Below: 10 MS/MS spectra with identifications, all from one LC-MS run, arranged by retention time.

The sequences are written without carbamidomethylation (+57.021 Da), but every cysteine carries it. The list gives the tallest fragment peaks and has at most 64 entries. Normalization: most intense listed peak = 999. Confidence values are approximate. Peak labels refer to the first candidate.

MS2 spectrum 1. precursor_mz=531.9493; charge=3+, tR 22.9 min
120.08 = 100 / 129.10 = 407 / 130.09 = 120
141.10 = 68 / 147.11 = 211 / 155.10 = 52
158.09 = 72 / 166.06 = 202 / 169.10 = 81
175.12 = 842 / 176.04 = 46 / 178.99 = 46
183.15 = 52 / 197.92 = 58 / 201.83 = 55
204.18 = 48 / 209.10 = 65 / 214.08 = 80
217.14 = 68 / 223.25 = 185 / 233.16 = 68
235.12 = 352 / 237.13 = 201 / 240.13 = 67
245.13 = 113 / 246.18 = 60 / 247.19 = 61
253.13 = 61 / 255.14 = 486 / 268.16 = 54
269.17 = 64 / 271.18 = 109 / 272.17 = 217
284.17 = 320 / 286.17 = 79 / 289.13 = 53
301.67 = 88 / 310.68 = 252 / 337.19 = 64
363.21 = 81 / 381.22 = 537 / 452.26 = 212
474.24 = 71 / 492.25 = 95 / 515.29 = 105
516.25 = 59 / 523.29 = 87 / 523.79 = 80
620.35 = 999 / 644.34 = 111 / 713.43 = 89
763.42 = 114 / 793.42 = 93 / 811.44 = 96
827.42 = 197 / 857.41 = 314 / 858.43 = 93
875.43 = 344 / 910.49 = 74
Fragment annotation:
y1 147.11
y2 284.17
y3 381.22
y4 452.26
y5 523.29
y6 620.35
y6++ 310.68
b6 644.34
b9 875.43
y1-H2O 129.10
y1-NH3 130.09
y3-H2O 363.21
b9-H2O 857.41
internal PAA 240.13
internal VPA 268.16
internal PAAPH 474.24
internal PM[+15.9949]SLA 516.25
Best match: KPM[+15.9949]SLASGSVPAAPHK
Assignment confidence: secure
Modified residues: oxidation on M3
Elemental formula: C69H116N20O21S
Theoretical neutral mass: 1592.8345 Da
Bonds covered: 8 of 15
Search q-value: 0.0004
Order not shown by the fragments: K1-A6, S7-S9

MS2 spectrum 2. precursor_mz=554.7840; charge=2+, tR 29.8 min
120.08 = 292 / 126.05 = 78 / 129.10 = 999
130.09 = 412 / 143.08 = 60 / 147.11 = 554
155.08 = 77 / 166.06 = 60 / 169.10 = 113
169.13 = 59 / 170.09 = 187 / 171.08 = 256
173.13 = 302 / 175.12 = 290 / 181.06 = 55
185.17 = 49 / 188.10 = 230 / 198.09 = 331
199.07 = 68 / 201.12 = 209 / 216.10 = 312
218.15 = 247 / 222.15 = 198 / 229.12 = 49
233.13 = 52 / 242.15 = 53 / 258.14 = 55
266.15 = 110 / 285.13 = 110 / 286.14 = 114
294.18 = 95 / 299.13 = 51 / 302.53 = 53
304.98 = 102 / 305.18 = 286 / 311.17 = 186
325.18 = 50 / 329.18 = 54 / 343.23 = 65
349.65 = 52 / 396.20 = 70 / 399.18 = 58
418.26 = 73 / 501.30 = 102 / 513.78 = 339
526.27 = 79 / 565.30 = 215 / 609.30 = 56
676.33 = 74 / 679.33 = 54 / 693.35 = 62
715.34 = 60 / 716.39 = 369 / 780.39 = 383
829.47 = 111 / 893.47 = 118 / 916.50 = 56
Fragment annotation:
y1 147.11
y2 218.15
y3 305.18
y4 418.26
y5 565.30
y6 693.35
y7 780.39
y8 893.47
b2 216.10
b3 329.18
y1-H2O 129.10
y1-NH3 130.09
y2-NH3 201.12
y5-CH4SO 501.30
y6-NH3 676.33
y7-CH4SO 716.39
y8-CH4SO 829.47
b2-H2O 198.09
b2-NH3 199.07
b3-H2O 311.17
b4-NH3 399.18
a2 188.10
Best match: QSLSQM[+15.9949]LSAK
Assignment confidence: secure
Modified residues: oxidation on M6
Elemental formula: C45H81N13O17S
Theoretical neutral mass: 1107.5594 Da
Bonds covered: 8 of 9
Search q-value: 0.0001
Order not shown by the fragments: Q1-S2

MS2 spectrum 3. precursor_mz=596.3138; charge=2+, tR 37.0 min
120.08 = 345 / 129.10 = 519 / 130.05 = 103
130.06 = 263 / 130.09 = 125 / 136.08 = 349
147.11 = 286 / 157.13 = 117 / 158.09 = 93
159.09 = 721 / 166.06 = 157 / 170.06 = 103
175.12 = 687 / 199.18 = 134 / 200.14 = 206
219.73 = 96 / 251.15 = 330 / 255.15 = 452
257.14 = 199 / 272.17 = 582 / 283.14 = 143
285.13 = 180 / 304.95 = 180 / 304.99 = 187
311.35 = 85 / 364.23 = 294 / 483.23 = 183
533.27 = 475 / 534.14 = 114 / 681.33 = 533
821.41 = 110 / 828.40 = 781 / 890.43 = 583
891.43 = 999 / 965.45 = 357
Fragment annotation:
y1 175.12
y5 681.33
y6 828.40
y7 965.45
y7++ 483.23
b3 364.23
y1-NH3 158.09
a2 199.18
imm F 120.08
imm Y 136.08
Best match: LLHFYQQSR
Assignment confidence: secure
Modified residues: none
Elemental formula: C55H82N16O14
Theoretical neutral mass: 1190.6196 Da
Bonds covered: 4 of 8
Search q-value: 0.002
Order not shown by the fragments: Y5-S8

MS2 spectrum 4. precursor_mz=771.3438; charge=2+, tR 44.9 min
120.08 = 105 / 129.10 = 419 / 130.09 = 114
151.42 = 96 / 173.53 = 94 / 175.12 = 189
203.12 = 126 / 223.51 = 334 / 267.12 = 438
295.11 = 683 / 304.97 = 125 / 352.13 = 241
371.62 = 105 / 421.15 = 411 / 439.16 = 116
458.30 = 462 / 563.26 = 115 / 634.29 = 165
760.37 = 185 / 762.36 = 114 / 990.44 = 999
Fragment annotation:
y4 563.26
y5 634.29
y8 990.44
b2 295.11
b3 352.13
b4 439.16
y1-H2O 129.10
y1-NH3 130.09
b4-H2O 421.15
a2 267.12
imm F 120.08
Best match: M[+15.9949]FGSIPMQACQQK
Assignment confidence: secure
Modified residues: oxidation on M1
Elemental formula: C64H104N18O20S3
Theoretical neutral mass: 1540.6836 Da
Bonds covered: 6 of 12
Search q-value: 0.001
Order not shown by the fragments: M1-F2, P6-Q8, C10-K13

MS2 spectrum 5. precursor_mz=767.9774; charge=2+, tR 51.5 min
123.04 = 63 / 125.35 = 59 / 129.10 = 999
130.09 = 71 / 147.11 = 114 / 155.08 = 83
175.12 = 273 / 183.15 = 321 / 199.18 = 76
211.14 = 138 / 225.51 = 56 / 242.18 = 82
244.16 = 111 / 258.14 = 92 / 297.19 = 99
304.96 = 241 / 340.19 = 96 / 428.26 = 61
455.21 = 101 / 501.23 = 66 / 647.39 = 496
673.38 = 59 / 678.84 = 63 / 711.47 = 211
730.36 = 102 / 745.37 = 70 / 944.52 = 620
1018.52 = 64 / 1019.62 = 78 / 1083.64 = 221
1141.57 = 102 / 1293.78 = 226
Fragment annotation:
y1 147.11
y6 711.47
y9 1083.64
y11 1293.78
y11++ 647.39
b2 242.18
y1-H2O 129.10
y1-NH3 130.09
y2-NH3 258.14
b6-NH3++ 340.19
internal PLED 455.21
Best match: KLPLEDKPLLLQK
Assignment confidence: probable
Modified residues: none
Elemental formula: C72H127N17O19
Theoretical neutral mass: 1533.9494 Da
Bonds covered: 4 of 12
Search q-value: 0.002
Order not shown by the fragments: K1-L2, P3-L4, E5-K7, P8-Q12

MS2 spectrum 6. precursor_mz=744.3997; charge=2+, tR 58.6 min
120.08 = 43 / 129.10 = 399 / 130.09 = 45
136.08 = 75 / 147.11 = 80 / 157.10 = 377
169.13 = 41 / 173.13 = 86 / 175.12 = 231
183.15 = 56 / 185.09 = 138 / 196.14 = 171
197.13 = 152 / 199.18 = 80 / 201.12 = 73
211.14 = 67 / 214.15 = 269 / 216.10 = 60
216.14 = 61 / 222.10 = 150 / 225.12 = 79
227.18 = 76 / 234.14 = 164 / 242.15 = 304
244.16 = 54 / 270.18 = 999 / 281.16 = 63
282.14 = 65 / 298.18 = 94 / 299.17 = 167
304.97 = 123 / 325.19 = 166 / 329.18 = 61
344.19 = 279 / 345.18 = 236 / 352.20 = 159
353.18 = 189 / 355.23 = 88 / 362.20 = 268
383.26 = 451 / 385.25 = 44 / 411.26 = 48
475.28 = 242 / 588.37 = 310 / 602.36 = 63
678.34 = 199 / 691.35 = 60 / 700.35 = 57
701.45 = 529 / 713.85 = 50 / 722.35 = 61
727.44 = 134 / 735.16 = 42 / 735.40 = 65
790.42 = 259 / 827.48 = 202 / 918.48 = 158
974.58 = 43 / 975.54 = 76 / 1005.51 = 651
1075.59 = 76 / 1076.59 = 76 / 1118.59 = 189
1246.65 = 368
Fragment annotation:
y1 175.12
y5 602.36
y7 790.42
y8 918.48
y9 1005.51
y10 1118.59
y12 1246.65
b2 242.15
b3 299.17
b2-NH3 225.12
b3-H2O 281.16
b3-NH3 282.14
b4-H2O 352.20
b4-NH3 353.18
a2 214.15
p-H2O++ 735.40
internal ISQ 329.18
internal LGAI 355.23
Best match: QLGAISQGMSVQLR
Assignment confidence: secure
Modified residues: none
Elemental formula: C62H110N20O20S
Theoretical neutral mass: 1486.7926 Da
Bonds covered: 8 of 13
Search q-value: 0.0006
Order not shown by the fragments: Q1-L2, G8-M9, S10-L13

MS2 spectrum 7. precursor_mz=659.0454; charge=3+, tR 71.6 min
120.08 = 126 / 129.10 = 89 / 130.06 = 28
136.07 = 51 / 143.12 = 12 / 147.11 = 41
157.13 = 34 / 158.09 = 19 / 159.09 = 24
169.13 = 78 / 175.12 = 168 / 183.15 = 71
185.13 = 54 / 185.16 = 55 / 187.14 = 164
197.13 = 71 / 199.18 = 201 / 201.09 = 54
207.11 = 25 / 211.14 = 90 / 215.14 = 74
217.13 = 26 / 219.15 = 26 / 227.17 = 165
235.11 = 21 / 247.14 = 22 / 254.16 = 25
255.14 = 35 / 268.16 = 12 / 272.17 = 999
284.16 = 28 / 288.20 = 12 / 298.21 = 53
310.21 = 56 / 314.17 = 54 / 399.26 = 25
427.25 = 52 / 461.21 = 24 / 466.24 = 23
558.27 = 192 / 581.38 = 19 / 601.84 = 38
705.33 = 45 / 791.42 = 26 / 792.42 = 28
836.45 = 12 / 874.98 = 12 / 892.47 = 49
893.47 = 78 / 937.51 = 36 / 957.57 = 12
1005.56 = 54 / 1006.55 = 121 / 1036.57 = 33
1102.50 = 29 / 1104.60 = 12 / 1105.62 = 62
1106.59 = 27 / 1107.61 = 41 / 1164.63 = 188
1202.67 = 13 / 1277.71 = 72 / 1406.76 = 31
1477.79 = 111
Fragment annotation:
y1 175.12
y2 272.17
y17++ 874.98
b2 227.17
b3 298.21
b4 427.25
y1-NH3 158.09
y2-H2O 254.16
y2-NH3 255.14
y4-H2O 466.24
a2 199.18
a4 399.26
internal LAE 314.17
Best match: LLAEIGAVTLVSAPRPDPR
Assignment confidence: probable
Modified residues: none
Elemental formula: C88H151N25O26
Theoretical neutral mass: 1974.1262 Da
Bonds covered: 5 of 18
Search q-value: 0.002
Order not shown by the fragments: I5-D17

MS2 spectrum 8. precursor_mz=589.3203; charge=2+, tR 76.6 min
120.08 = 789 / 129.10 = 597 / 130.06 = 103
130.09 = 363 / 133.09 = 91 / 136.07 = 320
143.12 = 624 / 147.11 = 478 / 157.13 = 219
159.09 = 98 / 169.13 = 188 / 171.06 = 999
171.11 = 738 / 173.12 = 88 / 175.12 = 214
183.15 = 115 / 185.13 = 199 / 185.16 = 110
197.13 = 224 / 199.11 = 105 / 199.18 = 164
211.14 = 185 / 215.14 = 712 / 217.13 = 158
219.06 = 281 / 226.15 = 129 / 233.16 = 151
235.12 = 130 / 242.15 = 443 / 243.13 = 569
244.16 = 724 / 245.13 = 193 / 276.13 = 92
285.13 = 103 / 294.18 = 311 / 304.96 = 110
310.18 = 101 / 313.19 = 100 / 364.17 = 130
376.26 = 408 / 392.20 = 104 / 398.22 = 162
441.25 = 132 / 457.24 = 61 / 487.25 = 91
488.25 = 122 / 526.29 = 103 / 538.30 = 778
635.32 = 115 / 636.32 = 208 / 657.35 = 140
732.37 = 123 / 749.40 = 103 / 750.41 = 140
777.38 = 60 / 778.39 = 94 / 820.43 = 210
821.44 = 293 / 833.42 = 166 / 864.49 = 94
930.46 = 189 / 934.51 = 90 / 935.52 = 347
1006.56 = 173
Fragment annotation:
y1 147.11
y2 294.18
y3 441.25
y4 538.30
y7 935.52
b2 243.13
y1-H2O 129.10
y1-NH3 130.09
a2 215.14
internal PFF 392.20
internal LFH 398.22
imm F 120.08
Best match: LELFHPFFK
Assignment confidence: secure
Modified residues: none
Elemental formula: C61H84N12O12
Theoretical neutral mass: 1176.6332 Da
Bonds covered: 5 of 8
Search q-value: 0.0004
Order not shown by the fragments: L1-E2, L3-H5

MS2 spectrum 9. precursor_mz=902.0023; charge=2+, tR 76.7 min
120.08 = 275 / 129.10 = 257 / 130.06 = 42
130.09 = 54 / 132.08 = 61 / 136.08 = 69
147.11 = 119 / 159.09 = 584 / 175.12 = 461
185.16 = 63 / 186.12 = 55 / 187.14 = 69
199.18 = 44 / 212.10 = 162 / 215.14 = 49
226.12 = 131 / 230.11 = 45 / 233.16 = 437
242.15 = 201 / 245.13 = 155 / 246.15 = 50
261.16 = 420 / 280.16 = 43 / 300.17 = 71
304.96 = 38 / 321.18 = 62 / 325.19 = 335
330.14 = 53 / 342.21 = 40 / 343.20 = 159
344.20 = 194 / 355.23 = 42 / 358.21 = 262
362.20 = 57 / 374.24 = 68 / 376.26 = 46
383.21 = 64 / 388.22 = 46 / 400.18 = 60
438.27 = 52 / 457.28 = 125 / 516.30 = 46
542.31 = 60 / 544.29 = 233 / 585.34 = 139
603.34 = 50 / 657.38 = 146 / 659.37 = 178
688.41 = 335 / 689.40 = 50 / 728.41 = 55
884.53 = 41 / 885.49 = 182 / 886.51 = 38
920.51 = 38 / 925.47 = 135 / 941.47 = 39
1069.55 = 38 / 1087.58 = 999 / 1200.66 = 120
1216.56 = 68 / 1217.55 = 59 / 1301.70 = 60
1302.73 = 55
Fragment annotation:
y1 147.11
y6 688.41
y10 1087.58
y10++ 544.29
y11 1200.66
y12 1301.70
b2 261.16
b3 374.24
b5 603.34
y1-H2O 129.10
y1-NH3 130.09
y8-H2O 885.49
y10-H2O 1069.55
b5-H2O 585.34
a2 233.16
internal TI-CO 187.14
internal QT-H2O 212.10
internal TI 215.14
internal QP 226.12
internal QT 230.11
internal LQ 242.15
internal LQT-H2O 325.19
internal PMT 330.14
internal LQT 343.20
internal ILQ 355.23
internal PSSQ 400.18
imm F 120.08
Best match: FILQTIPSSQPMTVLK
Assignment confidence: probable
Modified residues: none
Elemental formula: C83H139N19O23S
Theoretical neutral mass: 1802.0012 Da
Bonds covered: 7 of 15
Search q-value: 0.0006
Order not shown by the fragments: F1-I2, P7-Q10, P11-L15

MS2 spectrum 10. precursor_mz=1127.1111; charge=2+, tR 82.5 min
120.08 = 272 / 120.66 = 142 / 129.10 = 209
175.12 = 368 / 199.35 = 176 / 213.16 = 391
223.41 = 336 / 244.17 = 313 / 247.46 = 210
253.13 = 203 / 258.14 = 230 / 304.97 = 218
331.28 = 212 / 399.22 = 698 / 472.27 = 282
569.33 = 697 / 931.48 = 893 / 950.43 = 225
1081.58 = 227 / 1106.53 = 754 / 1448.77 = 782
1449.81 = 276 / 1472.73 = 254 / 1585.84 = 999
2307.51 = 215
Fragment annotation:
y4 472.27
y8 931.48
y13 1472.73
y14 1585.84
b2 213.16
b4 399.22
b6 569.33
y1-H2O 129.10
y2-H2O 258.14
imm F 120.08
Best match: VLADVAVIFSGLHPTNFPVEK
Assignment confidence: probable
Modified residues: none
Elemental formula: C106H165N25O29
Theoretical neutral mass: 2252.2205 Da
Bonds covered: 7 of 20
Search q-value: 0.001
Order not shown by the fragments: V1-L2, A3-D4, V5-A6, F9-H13, P14-F17, P18-K21

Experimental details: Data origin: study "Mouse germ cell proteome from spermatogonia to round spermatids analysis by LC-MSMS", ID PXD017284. The material is from Mus musculus. Lysis in urea/thiourea/SDS buffer, DTT reduction, IAM alkylation, trypsin digestion; high-pH reversed-phase fractionation into five fractions; Ultimate 3000 nanoLC with Q Exactive HF data-dependent MS/MS. Sample details: material: male germ cells; fraction: fraction 5. The protein sample was treated with trypsin for digestion. These are HCD spectra acquired on Q Exactive HF.